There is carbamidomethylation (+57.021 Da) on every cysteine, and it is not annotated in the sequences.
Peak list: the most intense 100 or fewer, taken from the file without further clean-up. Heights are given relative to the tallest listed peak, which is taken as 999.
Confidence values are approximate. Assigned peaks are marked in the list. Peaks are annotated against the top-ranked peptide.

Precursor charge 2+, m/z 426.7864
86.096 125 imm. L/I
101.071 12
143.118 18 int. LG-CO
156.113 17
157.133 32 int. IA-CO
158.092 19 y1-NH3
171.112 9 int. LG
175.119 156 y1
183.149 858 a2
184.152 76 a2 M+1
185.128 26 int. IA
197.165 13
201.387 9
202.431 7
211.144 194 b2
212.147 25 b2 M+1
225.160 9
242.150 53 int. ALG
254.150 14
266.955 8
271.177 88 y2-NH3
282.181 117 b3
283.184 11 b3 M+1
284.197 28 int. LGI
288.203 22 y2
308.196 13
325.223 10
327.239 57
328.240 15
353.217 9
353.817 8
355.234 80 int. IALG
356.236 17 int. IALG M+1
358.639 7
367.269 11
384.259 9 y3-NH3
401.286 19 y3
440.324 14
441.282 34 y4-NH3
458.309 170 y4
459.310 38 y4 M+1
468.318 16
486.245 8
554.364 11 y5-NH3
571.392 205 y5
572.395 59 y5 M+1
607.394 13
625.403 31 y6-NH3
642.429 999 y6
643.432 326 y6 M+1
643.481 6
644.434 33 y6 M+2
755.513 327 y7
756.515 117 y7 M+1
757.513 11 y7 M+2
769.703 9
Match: PIALGIIR
P(correct): 0.99
Mods: none; Intensity explained: 94%; Cleavages seen: 7 of 7; Order not shown by the fragments: none

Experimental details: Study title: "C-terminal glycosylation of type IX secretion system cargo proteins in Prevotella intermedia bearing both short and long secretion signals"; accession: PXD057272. The sample was taken from Prevotella intermedia ATCC 25611 = DSM 20706. Digested with trypsin. The data come from Orbitrap Fusion Lumos.